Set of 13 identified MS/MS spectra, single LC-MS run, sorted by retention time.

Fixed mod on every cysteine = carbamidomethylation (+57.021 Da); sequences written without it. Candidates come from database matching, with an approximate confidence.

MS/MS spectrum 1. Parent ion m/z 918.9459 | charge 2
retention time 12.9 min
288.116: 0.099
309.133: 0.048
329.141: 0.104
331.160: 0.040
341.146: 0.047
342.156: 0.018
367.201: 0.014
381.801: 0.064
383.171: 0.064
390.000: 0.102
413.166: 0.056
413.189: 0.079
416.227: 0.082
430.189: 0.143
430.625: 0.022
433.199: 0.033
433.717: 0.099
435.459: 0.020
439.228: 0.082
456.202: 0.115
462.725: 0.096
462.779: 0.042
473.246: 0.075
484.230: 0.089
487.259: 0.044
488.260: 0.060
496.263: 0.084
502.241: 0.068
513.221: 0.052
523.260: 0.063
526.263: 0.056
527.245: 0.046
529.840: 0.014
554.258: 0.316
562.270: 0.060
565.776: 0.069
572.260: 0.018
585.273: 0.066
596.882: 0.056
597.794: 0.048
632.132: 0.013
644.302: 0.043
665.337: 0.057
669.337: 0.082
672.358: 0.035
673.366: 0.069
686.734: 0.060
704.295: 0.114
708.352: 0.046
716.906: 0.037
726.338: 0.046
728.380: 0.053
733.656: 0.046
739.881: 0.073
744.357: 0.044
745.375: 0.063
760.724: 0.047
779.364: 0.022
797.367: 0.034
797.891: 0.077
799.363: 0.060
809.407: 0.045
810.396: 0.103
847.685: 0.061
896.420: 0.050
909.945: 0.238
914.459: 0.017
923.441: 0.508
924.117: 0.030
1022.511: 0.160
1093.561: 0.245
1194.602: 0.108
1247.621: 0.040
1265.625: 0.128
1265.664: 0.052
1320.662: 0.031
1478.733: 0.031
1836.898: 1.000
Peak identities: y4 at 416.23 | y5 at 487.26 | y8 at 809.41 | y10 at 923.44 | y11 at 1022.51 | y12 at 1093.56 | y13 at 1194.60 | y13^2+ at 597.79 | y14 at 1265.63 | y17 at 1478.73 | y17^2+ at 739.88 | b5 at 430.19 | b7 at 572.26 | b9 at 744.36 | b11 at 914.46 | y14-H2O at 1247.62 | b4-H2O at 341.15 | b7-H2O at 554.26 | b9-H2O at 726.34 | b10-H2O at 797.37 | b19-H2O^2+ at 779.36 | precursor-H2O^2+ at 909.95 | precursor at 1836.90 | int. TAD at 288.12
Assignment: ATADAAAATAVGGHGQAGPSR (very high, 99%)

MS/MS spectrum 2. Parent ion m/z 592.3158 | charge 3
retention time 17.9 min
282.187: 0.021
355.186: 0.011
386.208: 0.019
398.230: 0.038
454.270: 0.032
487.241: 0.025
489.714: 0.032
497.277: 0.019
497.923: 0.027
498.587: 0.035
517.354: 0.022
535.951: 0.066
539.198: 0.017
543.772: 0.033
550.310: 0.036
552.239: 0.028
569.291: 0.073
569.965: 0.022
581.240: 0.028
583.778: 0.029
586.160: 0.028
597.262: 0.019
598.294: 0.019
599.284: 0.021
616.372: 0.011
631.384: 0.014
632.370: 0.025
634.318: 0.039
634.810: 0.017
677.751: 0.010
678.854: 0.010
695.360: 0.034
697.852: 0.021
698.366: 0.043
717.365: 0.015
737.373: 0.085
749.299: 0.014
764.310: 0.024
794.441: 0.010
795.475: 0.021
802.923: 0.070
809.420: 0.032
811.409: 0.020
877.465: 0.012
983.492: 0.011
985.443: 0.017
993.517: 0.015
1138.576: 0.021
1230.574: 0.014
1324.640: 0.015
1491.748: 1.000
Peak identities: y6 at 631.38 | y7 at 794.44 | y10 at 1138.58 | y13^2+ at 697.85 | y14 at 1491.75 | y14^3+ at 497.92 | y15^2+ at 802.92 | y14-H2O^2+ at 737.37 | int. PAGQQD at 597.26
Assignment: VALPAGQQDTYATSKPK (high, 90%)

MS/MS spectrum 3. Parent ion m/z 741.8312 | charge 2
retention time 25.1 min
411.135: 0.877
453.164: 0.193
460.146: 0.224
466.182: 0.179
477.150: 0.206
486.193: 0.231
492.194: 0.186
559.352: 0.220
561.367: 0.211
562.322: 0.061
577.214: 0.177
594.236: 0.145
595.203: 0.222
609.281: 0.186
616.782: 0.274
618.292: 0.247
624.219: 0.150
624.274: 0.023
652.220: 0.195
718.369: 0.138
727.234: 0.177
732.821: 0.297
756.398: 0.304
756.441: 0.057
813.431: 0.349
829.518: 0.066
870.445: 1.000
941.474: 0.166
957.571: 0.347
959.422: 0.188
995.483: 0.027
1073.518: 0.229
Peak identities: y8 at 756.40 | y9 at 813.43 | y10 at 870.45 | y11 at 941.47 | y13^2+ at 616.78 | b3 at 411.14 | b5-H2O at 595.20 | b6-H2O at 652.22 | precursor-H2O^2+ at 732.82
Assignment: SYCMAGGPAALDGGR (high, 90%)

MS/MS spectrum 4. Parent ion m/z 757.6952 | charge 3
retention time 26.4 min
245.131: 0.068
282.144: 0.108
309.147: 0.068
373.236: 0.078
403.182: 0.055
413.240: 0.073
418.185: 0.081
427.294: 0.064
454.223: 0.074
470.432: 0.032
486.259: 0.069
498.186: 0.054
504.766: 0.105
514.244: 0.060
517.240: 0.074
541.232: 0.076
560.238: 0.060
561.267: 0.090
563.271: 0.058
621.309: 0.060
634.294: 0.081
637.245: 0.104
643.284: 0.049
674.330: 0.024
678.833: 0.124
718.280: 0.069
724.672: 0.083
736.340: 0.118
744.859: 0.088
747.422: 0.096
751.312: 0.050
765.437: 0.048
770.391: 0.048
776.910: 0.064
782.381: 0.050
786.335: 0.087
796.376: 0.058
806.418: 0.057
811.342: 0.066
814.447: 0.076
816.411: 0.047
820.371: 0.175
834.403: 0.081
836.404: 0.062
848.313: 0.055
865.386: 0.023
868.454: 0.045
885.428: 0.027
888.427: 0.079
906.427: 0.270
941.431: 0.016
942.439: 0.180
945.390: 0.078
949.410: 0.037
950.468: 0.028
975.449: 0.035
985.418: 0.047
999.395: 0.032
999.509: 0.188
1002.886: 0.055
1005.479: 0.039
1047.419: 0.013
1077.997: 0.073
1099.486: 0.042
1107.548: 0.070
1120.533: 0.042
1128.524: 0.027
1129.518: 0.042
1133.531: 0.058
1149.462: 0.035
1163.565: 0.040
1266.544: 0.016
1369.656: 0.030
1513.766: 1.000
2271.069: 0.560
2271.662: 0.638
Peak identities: y5 at 621.31 | y6 at 736.34 | y8 at 906.43 | y10 at 1120.53 | y17^2+ at 942.44 | y19^3+ at 724.67 | b4 at 517.24 | b7 at 834.40 | b11 at 1266.54 | y8-H2O at 888.43 | y19-NH3^2+ at 1078.00 | b7-H2O at 816.41 | b9-NH3 at 1005.48 | b10-H2O at 1133.53 | a7 at 806.42 | precursor at 2271.07
Assignment: VCKEIGFTSEDVGLDADKCK (high, 90%)

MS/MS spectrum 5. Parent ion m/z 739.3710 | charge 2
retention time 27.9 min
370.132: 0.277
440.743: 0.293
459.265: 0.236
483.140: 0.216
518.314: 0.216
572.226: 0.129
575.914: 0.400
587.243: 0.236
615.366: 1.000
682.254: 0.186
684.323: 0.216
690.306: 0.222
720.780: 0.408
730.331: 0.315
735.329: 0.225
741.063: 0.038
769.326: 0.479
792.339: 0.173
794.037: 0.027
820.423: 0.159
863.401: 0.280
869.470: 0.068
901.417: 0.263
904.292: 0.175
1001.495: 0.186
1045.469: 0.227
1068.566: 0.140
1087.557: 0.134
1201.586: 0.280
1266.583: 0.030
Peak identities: y4 at 518.31 | y5 at 615.37 | y11 at 1201.59 | b7 at 792.34 | b8 at 863.40 | y10-H2O at 1068.57
Assignment: YIDSGQQAPPVFR (high, 90%)

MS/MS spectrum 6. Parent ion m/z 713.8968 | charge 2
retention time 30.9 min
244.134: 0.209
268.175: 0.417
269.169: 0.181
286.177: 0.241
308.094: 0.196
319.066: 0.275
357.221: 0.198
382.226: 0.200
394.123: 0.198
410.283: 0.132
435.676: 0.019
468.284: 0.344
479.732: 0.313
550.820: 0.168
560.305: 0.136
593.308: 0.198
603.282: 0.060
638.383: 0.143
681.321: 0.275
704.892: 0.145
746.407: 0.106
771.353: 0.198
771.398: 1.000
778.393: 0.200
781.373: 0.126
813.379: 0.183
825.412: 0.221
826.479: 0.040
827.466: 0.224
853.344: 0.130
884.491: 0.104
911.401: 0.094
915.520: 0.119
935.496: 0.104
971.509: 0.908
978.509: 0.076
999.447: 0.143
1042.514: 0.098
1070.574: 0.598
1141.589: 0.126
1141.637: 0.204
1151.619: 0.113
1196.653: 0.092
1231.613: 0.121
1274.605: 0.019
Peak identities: y6 at 560.31 | y8 at 771.40 | y9 at 884.49 | y10 at 971.51 | y11 at 1070.57 | y12 at 1141.64 | b3 at 286.18 | b7-H2O at 638.38 | precursor-H2O^2+ at 704.89
Assignment: LTAAVSLPNPASSAK (high, 90%)

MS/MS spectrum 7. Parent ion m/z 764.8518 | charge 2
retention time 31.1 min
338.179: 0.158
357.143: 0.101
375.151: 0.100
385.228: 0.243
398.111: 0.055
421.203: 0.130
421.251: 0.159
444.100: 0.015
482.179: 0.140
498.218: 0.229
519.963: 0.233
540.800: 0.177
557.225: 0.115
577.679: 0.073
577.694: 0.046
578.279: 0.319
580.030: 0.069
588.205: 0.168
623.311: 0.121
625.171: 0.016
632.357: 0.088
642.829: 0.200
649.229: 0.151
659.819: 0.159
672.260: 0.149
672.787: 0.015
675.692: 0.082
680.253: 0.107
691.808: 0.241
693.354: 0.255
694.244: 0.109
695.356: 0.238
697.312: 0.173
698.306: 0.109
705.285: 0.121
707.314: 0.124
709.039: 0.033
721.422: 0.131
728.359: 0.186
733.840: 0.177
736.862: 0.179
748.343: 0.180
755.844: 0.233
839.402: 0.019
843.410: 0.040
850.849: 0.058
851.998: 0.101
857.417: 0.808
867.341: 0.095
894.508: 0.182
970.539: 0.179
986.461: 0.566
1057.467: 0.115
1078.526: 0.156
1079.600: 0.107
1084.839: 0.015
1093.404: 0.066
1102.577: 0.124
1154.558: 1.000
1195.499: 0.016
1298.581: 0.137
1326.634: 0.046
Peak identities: y5 at 623.31 | y7 at 857.42 | y8 at 986.46 | y10 at 1154.56 | b4 at 375.15 | y7-H2O at 839.40 | b4-H2O at 357.14 | precursor-H2O^2+ at 755.84
Assignment: TTGDPAEYAETFAR (high, 90%)

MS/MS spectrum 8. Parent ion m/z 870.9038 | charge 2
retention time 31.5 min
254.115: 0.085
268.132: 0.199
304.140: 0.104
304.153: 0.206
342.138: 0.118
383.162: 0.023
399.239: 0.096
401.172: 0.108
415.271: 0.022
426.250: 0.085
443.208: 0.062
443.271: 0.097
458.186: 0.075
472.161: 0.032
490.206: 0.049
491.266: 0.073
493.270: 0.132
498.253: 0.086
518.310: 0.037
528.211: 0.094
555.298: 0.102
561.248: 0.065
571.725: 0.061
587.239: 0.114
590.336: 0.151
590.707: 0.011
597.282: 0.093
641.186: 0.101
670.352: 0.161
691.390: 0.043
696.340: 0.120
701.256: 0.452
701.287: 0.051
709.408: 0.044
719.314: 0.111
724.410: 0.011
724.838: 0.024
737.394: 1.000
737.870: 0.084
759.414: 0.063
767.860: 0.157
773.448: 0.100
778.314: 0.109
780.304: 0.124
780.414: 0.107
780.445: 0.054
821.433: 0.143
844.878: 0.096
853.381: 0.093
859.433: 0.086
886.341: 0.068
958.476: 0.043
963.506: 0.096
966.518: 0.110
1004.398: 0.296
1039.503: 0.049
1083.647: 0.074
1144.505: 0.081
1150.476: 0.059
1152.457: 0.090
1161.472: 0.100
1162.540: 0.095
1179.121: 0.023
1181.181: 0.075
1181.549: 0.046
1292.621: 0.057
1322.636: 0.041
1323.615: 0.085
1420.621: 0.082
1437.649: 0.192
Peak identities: y3 at 304.15 | y5 at 490.21 | y6 at 561.25 | y8 at 778.31 | y10 at 1004.40 | b4 at 443.27 | b5 at 590.34 | b6 at 737.39 | b8 at 963.51 | b12 at 1322.64 | b13 at 1437.65 | b13^2+ at 719.31 | b14^2+ at 767.86 | y4-H2O at 401.17 | b10-H2O at 1162.54 | b13-NH3 at 1420.62 | a4 at 415.27 | a6 at 709.41 | int. VFFP at 491.27
Assignment: KTNVFFPEGCAADPST (very high, 99%)

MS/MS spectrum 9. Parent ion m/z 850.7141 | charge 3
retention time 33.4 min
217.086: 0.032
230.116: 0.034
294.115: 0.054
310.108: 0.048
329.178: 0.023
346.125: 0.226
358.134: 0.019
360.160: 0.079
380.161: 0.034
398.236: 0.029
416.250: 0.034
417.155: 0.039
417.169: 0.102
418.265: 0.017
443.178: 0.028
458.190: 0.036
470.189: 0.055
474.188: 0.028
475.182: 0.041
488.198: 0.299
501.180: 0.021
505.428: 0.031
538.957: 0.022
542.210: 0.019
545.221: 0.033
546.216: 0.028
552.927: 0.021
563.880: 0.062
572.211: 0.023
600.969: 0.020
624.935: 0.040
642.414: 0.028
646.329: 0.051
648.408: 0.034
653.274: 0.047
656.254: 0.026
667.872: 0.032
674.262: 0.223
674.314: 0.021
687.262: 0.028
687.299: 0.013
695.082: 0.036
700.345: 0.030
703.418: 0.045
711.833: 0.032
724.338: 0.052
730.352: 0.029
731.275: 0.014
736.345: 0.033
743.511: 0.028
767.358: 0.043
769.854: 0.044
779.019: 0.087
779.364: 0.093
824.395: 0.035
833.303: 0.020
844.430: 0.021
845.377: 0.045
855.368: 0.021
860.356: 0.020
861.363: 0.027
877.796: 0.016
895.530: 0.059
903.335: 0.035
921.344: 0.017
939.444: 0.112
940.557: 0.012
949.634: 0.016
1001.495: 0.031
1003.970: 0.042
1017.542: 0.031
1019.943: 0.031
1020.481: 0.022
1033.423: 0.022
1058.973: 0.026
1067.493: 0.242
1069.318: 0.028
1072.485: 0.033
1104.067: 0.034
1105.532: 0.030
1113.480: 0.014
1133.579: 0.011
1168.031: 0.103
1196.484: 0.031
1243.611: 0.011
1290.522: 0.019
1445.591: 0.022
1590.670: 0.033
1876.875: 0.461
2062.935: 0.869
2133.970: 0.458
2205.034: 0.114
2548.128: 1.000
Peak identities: y4 at 416.25 | y9 at 1017.54 | y12^2+ at 724.34 | y14^2+ at 824.40 | y17 at 1876.88 | y19 at 2062.94 | y20 at 2133.97 | y20^2+ at 1067.49 | y21 at 2205.03 | b2 at 217.09 | b3 at 346.13 | b4 at 417.16 | b5 at 488.20 | b6 at 545.22 | b7 at 674.26 | b8 at 731.28 | b10 at 903.34 | y4-H2O at 398.24 | y11-H2O at 1243.61 | y20-NH3^2+ at 1058.97 | b5-H2O at 470.19 | b7-H2O at 656.25
Assignment: SEEAAGEGGDLSWEDWESAKPTAK (high, 90%)

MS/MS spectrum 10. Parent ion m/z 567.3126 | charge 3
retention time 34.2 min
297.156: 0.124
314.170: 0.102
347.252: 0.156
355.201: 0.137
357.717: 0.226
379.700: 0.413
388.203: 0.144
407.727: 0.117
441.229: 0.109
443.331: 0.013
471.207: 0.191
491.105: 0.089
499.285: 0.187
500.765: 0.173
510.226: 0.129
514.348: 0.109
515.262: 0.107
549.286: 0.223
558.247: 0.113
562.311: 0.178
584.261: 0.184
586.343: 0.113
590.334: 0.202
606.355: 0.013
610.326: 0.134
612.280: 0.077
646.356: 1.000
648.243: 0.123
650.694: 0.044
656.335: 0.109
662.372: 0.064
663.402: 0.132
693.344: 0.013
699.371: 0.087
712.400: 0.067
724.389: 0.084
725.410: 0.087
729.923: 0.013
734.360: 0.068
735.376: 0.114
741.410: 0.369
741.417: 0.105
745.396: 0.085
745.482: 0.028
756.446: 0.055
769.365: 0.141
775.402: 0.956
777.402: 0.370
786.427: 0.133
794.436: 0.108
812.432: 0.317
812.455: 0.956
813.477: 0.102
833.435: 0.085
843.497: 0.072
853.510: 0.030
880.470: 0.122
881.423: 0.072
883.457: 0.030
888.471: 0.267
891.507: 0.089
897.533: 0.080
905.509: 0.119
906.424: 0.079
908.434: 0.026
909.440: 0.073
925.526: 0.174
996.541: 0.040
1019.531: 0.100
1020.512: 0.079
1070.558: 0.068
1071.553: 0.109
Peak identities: y7 at 646.36 | y8 at 775.40 | y8^2+ at 388.20 | y9 at 888.47 | y16^2+ at 786.43 | b5 at 499.29 | b7 at 741.42 | b8 at 812.46 | b9 at 925.53 | b16^2+ at 777.40 | y11-H2O at 1070.56 | y11-NH3 at 1071.55 | y14-H2O^2+ at 699.37 | b7-NH3 at 724.39 | b8-H2O at 794.44 | int. LEA at 314.17
Assignment: KVGDVLEAIEGGADKAK (high, 90%)

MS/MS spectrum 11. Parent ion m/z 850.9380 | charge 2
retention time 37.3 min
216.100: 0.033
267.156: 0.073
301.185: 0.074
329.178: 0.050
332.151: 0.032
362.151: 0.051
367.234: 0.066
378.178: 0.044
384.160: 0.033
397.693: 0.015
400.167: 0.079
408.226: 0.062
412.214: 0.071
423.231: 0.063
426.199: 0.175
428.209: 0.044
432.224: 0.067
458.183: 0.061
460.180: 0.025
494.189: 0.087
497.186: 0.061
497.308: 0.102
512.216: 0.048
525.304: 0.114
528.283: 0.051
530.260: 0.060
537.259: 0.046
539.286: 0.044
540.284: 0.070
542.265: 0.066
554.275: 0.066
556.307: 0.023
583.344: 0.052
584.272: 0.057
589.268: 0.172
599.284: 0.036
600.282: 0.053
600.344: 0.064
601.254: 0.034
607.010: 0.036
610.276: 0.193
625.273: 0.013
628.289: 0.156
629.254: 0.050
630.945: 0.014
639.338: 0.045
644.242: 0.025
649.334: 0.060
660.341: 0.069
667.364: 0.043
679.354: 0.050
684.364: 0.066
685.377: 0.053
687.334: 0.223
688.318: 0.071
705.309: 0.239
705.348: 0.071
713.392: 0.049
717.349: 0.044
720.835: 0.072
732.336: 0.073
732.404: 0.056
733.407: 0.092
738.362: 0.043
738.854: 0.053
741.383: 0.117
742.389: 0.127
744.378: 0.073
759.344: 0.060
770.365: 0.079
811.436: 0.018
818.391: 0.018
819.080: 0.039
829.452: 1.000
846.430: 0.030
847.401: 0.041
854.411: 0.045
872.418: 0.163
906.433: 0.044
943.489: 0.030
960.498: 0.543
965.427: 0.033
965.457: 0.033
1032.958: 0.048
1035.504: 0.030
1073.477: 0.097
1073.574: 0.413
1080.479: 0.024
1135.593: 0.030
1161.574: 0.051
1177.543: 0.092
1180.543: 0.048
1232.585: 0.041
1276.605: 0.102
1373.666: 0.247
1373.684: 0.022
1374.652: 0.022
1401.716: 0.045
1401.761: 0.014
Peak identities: y6 at 732.40 | y7 at 829.45 | y8 at 960.50 | y9 at 1073.57 | y12 at 1401.72 | b6 at 628.29 | b7 at 741.38 | b8 at 872.42 | y5-H2O at 600.34 | y7-H2O at 811.44 | y9-H2O^2+ at 528.28 | b6-H2O at 610.28 | b8-H2O at 854.41
Assignment: EGINDVIMPNTTQLR (high, 90%)

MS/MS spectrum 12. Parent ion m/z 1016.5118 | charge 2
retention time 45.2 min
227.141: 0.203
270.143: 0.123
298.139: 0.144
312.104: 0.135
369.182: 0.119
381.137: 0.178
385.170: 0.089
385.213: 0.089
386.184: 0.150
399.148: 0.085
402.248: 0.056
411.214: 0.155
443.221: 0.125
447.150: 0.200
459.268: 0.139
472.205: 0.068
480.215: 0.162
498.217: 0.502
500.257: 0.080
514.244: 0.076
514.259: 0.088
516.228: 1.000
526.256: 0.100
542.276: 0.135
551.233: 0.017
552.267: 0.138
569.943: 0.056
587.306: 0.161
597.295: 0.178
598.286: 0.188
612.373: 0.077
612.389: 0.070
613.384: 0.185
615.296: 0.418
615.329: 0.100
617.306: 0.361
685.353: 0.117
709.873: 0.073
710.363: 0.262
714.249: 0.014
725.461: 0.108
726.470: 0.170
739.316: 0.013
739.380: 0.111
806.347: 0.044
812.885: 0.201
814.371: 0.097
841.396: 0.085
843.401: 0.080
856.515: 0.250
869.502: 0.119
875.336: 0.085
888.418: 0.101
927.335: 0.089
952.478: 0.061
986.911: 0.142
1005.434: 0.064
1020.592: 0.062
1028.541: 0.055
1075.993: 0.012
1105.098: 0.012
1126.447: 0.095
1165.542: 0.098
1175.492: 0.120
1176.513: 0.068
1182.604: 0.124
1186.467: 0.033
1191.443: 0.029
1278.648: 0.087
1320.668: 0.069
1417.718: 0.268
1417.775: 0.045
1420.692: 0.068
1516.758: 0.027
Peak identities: y4 at 402.25 | y6 at 612.39 | y7 at 725.46 | y8 at 856.52 | y12 at 1320.67 | y13 at 1417.72 | y14 at 1516.76 | b5 at 516.23 | b6 at 615.30 | b8 at 841.40 | b11 at 1176.51 | y4-NH3 at 385.21 | y11-H2O^2+ at 587.31 | b5-H2O at 498.22 | b6-H2O at 597.30
Assignment: TAVEDVPEGDYMLPLGVAR (high, 90%)

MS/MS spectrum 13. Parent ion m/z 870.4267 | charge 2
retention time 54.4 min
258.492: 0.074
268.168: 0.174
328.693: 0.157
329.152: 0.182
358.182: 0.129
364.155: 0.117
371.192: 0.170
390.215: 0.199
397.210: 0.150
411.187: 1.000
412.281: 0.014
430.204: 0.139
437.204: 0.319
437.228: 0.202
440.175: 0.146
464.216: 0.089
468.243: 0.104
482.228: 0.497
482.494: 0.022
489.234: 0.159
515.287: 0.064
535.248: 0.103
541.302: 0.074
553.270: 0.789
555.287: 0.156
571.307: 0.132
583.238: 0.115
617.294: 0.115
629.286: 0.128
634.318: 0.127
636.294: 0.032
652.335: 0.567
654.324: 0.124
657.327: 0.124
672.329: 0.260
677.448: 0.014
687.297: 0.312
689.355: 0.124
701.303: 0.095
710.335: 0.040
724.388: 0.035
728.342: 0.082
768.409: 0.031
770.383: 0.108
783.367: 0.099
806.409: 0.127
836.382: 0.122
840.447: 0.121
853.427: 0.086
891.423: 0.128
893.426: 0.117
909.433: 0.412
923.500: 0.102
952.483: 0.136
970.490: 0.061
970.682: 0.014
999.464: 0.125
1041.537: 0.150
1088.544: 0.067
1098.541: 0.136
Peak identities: y5 at 489.23 | y6 at 617.29 | b4 at 411.19 | b5 at 482.23 | b6 at 553.27 | b7 at 652.34 | b9 at 909.43 | b5-H2O at 464.22 | b7-H2O at 634.32 | b9-H2O at 891.42 | a3 at 268.17
Assignment: (-17.03)-QAIDAAVQELTQAEAQA (high, 90%)

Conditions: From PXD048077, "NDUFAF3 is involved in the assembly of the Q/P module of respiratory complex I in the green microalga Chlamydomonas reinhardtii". Origin (species): Chlamydomonas reinhardtii. Sample conditions: material: purified mitochondria; extract: immunoprecipitation eluate. Digestion was done with trypsin. The mass spectrometer was Q Exactive.